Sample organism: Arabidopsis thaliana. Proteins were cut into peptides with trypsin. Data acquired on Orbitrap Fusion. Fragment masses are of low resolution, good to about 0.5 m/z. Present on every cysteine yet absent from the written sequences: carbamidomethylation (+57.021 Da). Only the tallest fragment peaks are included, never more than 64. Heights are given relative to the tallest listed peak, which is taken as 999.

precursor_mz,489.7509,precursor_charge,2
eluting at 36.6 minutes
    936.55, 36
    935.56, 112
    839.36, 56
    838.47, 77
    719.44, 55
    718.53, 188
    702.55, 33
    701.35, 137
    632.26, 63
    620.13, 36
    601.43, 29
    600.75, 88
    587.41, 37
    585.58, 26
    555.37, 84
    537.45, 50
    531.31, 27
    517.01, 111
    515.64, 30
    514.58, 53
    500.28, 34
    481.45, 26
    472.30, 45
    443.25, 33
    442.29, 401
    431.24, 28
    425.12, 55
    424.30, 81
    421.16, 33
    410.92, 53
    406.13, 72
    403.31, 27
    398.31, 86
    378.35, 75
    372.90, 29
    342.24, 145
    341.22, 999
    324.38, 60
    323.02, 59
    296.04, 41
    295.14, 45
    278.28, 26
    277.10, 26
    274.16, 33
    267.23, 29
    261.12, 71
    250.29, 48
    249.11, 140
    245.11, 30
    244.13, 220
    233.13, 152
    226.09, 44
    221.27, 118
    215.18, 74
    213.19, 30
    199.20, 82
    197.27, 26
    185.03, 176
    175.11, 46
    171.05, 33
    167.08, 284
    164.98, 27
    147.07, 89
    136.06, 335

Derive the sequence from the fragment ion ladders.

The uncharged mass of the precursor at m/z 489.7509 (2+) is 977.487 Da.

y ladder, read from the C-terminal end, beginning with water plus a proton (19.018):
y1 147.07: +128.05 = K/Q
y2 244.13: +97.06 = P
y3 341.22: +97.09 = P
y4 442.29: +101.07 = T
y5 555.37: +113.08 = L/I
y6 718.53: +163.16 = Y
Spacing between the final y ion and MH+: 259.96 = a mass that would fit E + M, or F + L/I, or L/I + M(+15.99), or P + Y

So far the sequence reads [gap 259.96]YLTPP(K/Q), with masses in place of the unread parts. Mass does not tell L from I, so L stands for either.

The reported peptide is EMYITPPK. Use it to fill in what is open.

EM weighs 260.083, for the gap of 259.96.
The whole peptide comes to 977.489 Da, against 977.487 measured.

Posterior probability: 0.99
Peak identities:
mz,ion
147.07,y1
244.13,y2
341.22,y3
442.29,y4
555.37,y5
718.53,y6
261.12,b2
701.35,y6-NH3
406.13,b3-H2O
233.13,a2
424.30,y4-H2O or b3
136.06,immonium Y
443.25,y4+i
719.44,y6+i